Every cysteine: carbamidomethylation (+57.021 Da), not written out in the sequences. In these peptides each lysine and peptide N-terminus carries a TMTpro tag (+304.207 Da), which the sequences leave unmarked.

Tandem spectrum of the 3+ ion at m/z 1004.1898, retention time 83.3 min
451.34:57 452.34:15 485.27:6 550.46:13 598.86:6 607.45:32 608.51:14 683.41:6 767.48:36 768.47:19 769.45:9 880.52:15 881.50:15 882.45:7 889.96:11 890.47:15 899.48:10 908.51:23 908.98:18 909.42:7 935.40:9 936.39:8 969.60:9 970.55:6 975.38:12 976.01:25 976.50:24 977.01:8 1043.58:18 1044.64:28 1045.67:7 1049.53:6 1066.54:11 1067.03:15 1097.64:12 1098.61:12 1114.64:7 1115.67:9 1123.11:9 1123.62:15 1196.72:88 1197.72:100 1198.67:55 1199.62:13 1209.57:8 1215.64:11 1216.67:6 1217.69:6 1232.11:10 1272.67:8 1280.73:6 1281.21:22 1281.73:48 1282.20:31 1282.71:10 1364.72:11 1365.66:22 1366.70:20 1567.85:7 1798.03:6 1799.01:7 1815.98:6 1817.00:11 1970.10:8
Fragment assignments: 451.34 [y_1], 452.34 [y_1 isotope], 485.27 [b_6^2+], 550.46 [y_2], 598.86 [b_8^2+], 607.45 [y_3], 608.51 [y_3 isotope], 683.41 [b_3], 767.48 [y_4], 768.47 [y_4 isotope], 880.52 [y_5], 881.50 [b_5-NH3], 882.45 [b_5-NH3 isotope], 969.60 [b_6], 970.55 [b_6 isotope], 1043.58 [y_6], 1097.64 [b_7 or y_7-NH3], 1114.64 [y_7], 1196.72 [b_8], 1197.72 [y_8-H2O], 1198.67 [y_8-H2O isotope], 1215.64 [y_8], 1216.67 [y_8 isotope], 1280.73 [b_22^2+], 1798.03 [y_15-NH3], 1799.01 [y_15-NH3 isotope]
Candidates, best first:
1) TYNTNAQVPDSAGTATAYLCGVK [firm, 99%]
Modified residues: only the fixed ones
Molecular formula: C118[13C]14H210N30[15N]4O43S
Mass error: +3.7 ppm
Share of listed intensity explained: 52%
Measured neutral mass: 3009.548 Da

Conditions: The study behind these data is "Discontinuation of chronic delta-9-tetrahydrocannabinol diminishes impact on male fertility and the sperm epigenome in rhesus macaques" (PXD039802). Sample from Macaca mulatta. The sample: run type: fraction series; material: seminal fluid; mixed conditions: pre-THC, moderate THC, heavy THC and post-discontinuation samples plus pooled reference. Enzymatic digestion was performed using trypsin. MS used: Orbitrap Fusion. Low-resolution MS/MS; allow 0.5 m/z on fragment masses.